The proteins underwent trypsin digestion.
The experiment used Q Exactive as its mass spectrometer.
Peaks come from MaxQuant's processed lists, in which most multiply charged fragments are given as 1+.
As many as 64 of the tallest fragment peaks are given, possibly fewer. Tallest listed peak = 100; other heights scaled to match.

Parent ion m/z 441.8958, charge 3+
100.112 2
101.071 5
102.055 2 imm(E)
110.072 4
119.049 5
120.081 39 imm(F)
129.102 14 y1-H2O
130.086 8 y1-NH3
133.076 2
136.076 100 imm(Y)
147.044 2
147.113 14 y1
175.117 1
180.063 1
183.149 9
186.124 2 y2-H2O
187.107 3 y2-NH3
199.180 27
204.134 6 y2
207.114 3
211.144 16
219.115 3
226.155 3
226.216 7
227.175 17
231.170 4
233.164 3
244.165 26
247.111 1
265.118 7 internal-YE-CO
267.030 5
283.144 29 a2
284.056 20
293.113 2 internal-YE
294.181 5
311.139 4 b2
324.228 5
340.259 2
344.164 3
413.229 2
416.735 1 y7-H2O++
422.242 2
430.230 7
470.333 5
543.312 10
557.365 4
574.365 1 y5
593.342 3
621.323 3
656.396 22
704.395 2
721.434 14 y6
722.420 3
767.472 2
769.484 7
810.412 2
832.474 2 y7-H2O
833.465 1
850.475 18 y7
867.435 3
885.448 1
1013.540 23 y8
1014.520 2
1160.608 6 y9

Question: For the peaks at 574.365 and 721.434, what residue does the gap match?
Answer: The distance between the peaks is 147.069, which fits the residue mass of phenylalanine (F), 147.068.

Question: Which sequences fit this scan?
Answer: YFYEFRTLGK
ID confidence: 99%

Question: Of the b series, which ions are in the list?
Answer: b2.